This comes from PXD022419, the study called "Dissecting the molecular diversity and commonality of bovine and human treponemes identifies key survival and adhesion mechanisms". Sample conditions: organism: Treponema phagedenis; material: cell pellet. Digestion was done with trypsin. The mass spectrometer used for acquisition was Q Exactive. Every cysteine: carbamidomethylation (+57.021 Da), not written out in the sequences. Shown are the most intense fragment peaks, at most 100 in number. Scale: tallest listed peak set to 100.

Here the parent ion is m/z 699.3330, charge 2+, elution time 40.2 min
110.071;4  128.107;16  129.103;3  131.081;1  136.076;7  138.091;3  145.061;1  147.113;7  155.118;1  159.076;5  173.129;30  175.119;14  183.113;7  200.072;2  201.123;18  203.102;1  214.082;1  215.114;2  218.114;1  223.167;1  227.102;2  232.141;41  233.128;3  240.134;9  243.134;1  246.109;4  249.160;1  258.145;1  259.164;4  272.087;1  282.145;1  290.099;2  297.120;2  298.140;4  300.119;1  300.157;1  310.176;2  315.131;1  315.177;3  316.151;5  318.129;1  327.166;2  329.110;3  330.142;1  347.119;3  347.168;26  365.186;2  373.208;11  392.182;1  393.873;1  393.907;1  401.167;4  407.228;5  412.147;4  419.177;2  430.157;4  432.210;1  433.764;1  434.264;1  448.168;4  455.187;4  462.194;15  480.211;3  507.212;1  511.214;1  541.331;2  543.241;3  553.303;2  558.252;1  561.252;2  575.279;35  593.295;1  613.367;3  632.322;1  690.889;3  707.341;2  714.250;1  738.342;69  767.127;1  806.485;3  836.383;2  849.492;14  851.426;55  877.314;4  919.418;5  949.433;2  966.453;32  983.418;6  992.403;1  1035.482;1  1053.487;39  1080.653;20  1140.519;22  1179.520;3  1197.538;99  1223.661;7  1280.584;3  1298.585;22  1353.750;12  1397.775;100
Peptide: VTGSSDLYLDDGR (very strong)
Calculated monoisotopic mass: 1396.6470 Da; Precursor mass error: +3.2 ppm; Share of listed intensity explained: 66%; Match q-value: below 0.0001; Source protein: Glycogen debranching protein GlgX (glgX, A0A0B7GWI8); Stretches of unproven order: none
Fragment annotation: 175.119 [y1], 232.141 [y2], 347.168 [y3], 462.194 [y4], 575.279 [y5], 738.342 [y6], 851.426 [y7], 966.453 [y8], 1053.487 [y9], 1140.519 [y10], 1197.538 [y11], 1298.585 [y12], 201.123 [b2], 258.145 [b3], 432.210 [b5], 215.114 [y2-NH3], 330.142 [y3-NH3], 558.252 [y5-NH3], 949.433 [y8-NH3], 1035.482 [y9-H2O], 1179.520 [y11-H2O], 1280.584 [y12-H2O], 183.113 [b2-H2O], 240.134 [b3-H2O], 327.166 [b4-H2O], 173.129 [a2], 131.081 [TG-CO internal], 145.061 [GS internal], 159.076 [TG internal], 246.109 [TGS internal], 272.087 [SSD-H2O internal], 290.099 [SSD internal], 298.140 [SDL-H2O internal], 316.151 [SDL internal], 347.119 [GSSD internal], 392.182 [DLY internal], 401.167 [LDDG internal], 507.212 [YLDD internal], 136.076 [Imm-Y]